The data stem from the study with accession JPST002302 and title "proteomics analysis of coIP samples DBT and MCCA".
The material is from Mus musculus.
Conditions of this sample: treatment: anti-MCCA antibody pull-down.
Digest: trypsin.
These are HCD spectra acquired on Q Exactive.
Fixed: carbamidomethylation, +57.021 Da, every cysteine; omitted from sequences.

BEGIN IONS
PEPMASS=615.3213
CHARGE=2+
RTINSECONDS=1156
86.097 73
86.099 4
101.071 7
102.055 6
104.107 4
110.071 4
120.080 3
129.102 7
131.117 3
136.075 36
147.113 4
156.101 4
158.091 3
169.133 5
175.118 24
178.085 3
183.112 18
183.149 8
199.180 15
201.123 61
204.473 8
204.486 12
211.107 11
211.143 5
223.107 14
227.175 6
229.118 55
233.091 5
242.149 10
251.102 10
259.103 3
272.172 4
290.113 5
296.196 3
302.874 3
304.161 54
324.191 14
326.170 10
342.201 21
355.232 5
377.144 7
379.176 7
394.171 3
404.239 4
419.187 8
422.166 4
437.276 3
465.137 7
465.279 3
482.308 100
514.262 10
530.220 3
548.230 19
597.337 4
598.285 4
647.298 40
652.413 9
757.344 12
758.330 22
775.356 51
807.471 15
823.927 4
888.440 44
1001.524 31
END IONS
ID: EVLLQVEDER, confident
Theoretical neutral mass: 1228.6299 Da
Bonds covered: 8 of 9
Measured neutral mass: 1228.628 Da
Annotated peaks: 86.097: Imm-L/I; 101.071: Imm-Q; 102.055: a_1; 158.091: y_1-NH3; 175.118: y_1; 199.180: internal-LL-CO; 201.123: a_2; 211.107: b_2-H2O; 227.175: internal-LL; 229.118: b_2; 242.149: internal-LQ; 304.161: y_2; 324.191: b_3-H2O; 342.201: b_3; 355.232: internal-LLQ; 379.176: y_6-H2O^2; 419.187: y_3; 437.276: b_4-H2O; 530.220: y_4-H2O; 548.230: y_4; 647.298: y_5; 757.344: y_6-H2O; 758.330: y_6-NH3; 775.356: y_6; 888.440: y_7; 1001.524: y_8